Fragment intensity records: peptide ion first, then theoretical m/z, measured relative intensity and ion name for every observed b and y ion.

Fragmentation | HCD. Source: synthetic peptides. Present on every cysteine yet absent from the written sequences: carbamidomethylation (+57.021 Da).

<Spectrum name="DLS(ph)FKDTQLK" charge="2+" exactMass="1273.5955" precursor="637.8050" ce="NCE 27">
<moz>147.113 229.118 260.197 396.117 440.250 489.303 523.750 604.330 732.425 786.307 879.493 1015.413 1046.492 1128.497</moz>
<height>85 30 56 13 31 73 72 85 66 24 100 17 15 15</height>
<label>"y1" "b2" "y2" "b3" "y7 2+" "y4" "y8 2+" "y5" "y6" "b6" "y7" "b8" "y8" "b9"</label>
</Spectrum>

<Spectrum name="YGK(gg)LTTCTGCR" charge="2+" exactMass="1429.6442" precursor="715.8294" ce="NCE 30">
<moz>175.119 221.092 392.171 463.230 493.219 576.314 605.787 634.298 653.249 677.362 754.297 855.345 968.429</moz>
<height>3 3 9 45 11 25 21 11 16 7 48 100 83</height>
<label>"y1" "b2" "y3" "b3" "y4" "b4" "y9 2+" "y10 2+" "y5" "b5" "y6" "y7" "y8"</label>
</Spectrum>

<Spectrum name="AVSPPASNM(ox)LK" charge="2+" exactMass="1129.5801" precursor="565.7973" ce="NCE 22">
<moz>171.113 258.145 388.702 437.229 480.745 679.344 776.397 873.450 960.482</moz>
<height>9 9 5 100 75 1 15 12 10</height>
<label>"b2" "b3" "y7 2+" "y8 2+" "y9 2+" "y6" "y7" "y8" "y9"</label>
</Spectrum>

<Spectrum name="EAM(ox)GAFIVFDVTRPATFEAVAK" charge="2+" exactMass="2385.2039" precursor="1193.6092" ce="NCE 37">
<moz>147.113 201.087 218.150 317.218 388.255 405.144 476.181 517.298 623.249 664.366 736.333 765.414 825.946 882.488 933.504 956.022 1020.052 1089.605 1190.653 1289.721 1404.748 1453.714 1551.817 1650.885 1763.969 1911.037</moz>
<height>52 29 100 28 32 22 55 14 43 10 12 9 6 3 22 3 3 13 20 54 35 4 72 61 30 20</height>
<label>"y1" "b2" "y2" "y3" "y4" "b4" "b5" "y5" "b6" "y6" "b7" "y7" "y15 2+" "y16 2+" "y9" "y17 2+" "y19 2+" "y10" "y11" "y12" "y13" "b13" "y14" "y15" "y16" "y17"</label>
</Spectrum>

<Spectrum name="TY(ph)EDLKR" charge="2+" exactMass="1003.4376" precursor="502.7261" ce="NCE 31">
<moz>175.119 303.214 330.687 345.085 416.298 452.202 474.127 531.325 589.154 660.367 702.238 903.397</moz>
<height>34 16 3 54 30 44 12 35 20 100 3 30</height>
<label>"y1" "y2" "y5 2+" "b2" "y3" "y6 2+" "b3" "y4" "b4" "y5" "b5" "y6"</label>
</Spectrum>

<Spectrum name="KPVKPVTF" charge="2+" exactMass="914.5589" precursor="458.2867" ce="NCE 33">
<moz>166.086 226.155 227.163 267.134 275.689 325.223 366.202 375.747 394.239 453.318 463.255 550.371 591.350 649.440 690.419 750.487 787.471</moz>
<height>69 15 1 90 4 85 3 6 38 18 100 5 45 29 21 12 97</height>
<label>"y1" "b2" "b4 2+" "y2" "b5 2+" "b3" "y3" "b7 2+" "y7 2+" "b4" "y4" "b5" "y5" "b6" "y6" "b7" "y7"</label>
</Spectrum>